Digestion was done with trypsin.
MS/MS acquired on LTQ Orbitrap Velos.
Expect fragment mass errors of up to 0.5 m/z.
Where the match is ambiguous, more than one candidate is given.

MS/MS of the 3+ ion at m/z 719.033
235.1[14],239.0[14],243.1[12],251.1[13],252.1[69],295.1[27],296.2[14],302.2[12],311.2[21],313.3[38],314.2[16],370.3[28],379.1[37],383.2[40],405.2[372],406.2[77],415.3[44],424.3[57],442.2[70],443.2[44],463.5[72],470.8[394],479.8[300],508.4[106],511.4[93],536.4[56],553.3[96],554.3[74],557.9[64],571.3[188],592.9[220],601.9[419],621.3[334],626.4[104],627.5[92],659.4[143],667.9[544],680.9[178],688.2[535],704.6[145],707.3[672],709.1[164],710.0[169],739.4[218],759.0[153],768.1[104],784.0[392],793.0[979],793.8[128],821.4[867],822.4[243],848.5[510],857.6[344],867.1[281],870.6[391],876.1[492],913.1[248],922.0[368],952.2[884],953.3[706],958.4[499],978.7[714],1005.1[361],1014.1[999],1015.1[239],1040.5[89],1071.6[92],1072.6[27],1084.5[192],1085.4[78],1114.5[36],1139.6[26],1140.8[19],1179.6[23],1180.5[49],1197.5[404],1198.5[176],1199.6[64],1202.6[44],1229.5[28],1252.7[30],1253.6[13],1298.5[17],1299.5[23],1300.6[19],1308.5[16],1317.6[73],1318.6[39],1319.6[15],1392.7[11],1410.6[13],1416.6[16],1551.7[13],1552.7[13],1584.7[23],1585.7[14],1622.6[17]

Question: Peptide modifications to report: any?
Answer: Nope.

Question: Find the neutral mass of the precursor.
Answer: The m/z less the proton mass (1.00728), all multiplied by 3, is 2154.077 Da.

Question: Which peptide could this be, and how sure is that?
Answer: KALEEPAVDMLHTVTDMVR (high)

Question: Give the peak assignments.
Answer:
mz,ion
1014.1,y18++
793.0,y14++
821.4,y7
978.7,y17++
667.9,b12++
958.4,y8
876.1,b16++
601.9,y10++
1197.5,b11
405.2,y3
922.0,y16++
857.6,y15++
621.3,y5
867.1,b16-H2O++
913.1,y16-H2O++
822.4,y7 13C
592.9,y10-H2O++
739.4,b7
1084.5,b10
571.3,b5
1198.5,b11 13C
759.0,b14-H2O++
659.4,y11++
768.1,b14++
553.3,b5-H2O
1071.6,y9
1085.4,b10 13C
406.2,y3 13C
1317.6,y11
442.2,b4
424.3,b4-H2O
536.4,y9++
1180.5,b11-NH3
1202.6,y10
1318.6,y11 13C
313.3,b3
370.3,b7++
1072.6,y9 13C
295.1,b3-H2O
1299.5,y11-H2O
1584.7,y14
1179.6,b11-H2O
311.2,y5++
1300.6,y11-H2O 13C
1416.6,y12
1585.7,y14 13C

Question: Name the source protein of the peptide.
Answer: Interferon-induced GTP-binding protein Mx1 (MX1, P20591), residues 463 to 481.